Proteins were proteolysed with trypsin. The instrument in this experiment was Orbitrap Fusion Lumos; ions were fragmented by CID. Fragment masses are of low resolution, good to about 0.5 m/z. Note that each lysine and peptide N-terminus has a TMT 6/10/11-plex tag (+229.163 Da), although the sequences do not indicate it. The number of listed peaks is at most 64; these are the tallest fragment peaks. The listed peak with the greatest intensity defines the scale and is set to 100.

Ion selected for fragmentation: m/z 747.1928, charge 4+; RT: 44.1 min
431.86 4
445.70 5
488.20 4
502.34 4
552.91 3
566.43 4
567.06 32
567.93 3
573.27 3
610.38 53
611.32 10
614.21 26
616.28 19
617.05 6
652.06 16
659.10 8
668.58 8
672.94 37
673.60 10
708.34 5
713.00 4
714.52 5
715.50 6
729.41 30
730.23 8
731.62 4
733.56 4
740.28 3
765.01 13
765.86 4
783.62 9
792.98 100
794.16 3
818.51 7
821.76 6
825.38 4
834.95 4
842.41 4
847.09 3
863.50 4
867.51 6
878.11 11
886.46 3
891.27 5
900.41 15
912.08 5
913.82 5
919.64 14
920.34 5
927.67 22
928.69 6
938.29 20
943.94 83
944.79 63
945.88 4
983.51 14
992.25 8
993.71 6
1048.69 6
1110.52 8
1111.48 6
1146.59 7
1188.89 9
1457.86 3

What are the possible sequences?
GVFKLEVIIPERYPFEPPQIR
P(correct): 99%
Runners-up: none

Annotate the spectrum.
y5 (610.38), y7 (886.46), y8 (983.51), y9 (1146.59), y10^2 (652.06), y12^2 (765.01), y14^2 (878.11), y15^2 (927.67), y16^2 (992.25), y17^2 (1048.69), b5^2 (502.34), b6^2 (567.06), b7^2 (616.28), b8^2 (672.94), b9 (1457.86), b9^2 (729.41), b12^3 (614.21), b13^3 (668.58), b16^2 (1188.89), b16^3 (792.98), b19^3 (900.41), b20^3 (938.29), y5 iso1 (611.32)

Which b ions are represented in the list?
b5, b6, b7, b8, b9, b12, b13, b16, b19 and b20.

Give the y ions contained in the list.
y5, y7, y8, y9, y10, y12, y14, y15, y16 and y17.

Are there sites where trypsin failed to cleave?
2: after K4 and R12.

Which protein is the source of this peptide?
Ubiquitin-conjugating enzyme E2 T (UBE2T, Q9NPD8), residues 49 to 69.